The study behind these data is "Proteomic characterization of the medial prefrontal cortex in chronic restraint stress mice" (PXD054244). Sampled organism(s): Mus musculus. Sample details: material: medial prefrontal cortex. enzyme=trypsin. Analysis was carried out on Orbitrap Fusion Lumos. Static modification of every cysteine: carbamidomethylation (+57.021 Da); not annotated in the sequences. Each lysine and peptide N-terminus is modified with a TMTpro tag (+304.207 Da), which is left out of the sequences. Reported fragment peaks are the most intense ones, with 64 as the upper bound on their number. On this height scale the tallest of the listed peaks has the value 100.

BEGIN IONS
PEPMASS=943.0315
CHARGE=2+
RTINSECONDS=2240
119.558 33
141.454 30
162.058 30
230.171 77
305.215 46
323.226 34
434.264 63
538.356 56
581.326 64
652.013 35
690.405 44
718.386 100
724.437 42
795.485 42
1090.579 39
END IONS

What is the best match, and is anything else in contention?
EFHTTGLAWSK
Chance of being right: 0.99

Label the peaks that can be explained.
538.36	y2
724.44	y3
795.49	y4
434.26	b1
581.33	b2
718.39	b3
1090.58	b7
690.41	a3
305.22	cleaved tag

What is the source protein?
Adenylyl cyclase-associated protein 1 (Cap1, P40124), residues 198 to 208.

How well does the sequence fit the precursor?
The expected m/z is 943.0268, making the error +5.0 ppm.